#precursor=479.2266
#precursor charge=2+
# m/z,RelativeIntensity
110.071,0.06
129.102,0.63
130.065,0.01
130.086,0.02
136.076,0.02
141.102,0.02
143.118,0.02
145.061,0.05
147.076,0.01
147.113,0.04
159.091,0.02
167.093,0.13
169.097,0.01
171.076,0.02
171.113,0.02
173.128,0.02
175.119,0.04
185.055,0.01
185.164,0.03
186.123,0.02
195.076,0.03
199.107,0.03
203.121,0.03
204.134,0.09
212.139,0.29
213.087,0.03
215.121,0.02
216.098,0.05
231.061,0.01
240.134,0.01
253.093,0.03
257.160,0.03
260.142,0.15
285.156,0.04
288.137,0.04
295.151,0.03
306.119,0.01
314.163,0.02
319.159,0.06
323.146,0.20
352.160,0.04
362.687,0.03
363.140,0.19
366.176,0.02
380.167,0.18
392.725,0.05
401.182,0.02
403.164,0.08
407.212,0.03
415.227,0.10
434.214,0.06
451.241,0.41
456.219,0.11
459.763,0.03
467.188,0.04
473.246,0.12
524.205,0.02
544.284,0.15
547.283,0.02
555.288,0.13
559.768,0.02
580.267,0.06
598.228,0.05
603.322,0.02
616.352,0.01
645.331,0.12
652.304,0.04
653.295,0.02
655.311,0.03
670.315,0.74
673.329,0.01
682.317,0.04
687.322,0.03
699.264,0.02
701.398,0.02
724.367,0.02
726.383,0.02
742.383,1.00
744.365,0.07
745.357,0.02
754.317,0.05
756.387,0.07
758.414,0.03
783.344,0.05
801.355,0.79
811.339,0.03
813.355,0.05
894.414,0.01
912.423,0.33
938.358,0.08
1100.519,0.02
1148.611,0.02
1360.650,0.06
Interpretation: [+57.0215]-VMDVHDGK, probability 0.75
Marked peaks: 110.07 -> immonium H, 129.10 -> a1, 130.09 -> y1-NH3, 147.11 -> y1, 186.12 -> y2-H2O, 204.13 -> y2, 260.14 -> a2, 288.14 -> b2, 319.16 -> y3, 352.16 -> int. DVH, 401.18 -> y7++, 403.16 -> b3, 456.22 -> y4, 467.19 -> int. DVHD, 555.29 -> y5, 652.30 -> y6-H2O, 670.32 -> y6, 754.32 -> b6, 783.34 -> y7-H2O, 801.36 -> y7, 811.34 -> b7

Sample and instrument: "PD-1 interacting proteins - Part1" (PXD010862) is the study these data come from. Material from Mus musculus was analysed. Sample conditions: material: CD4+ effector T cells; extract: Strep-Tactin affinity purification of PD-1 complexes. Peptides were produced with trypsin as the protease. The spectra were recorded on Orbitrap Fusion Lumos. Charge deconvolution was applied to those fragments whose charge was readable.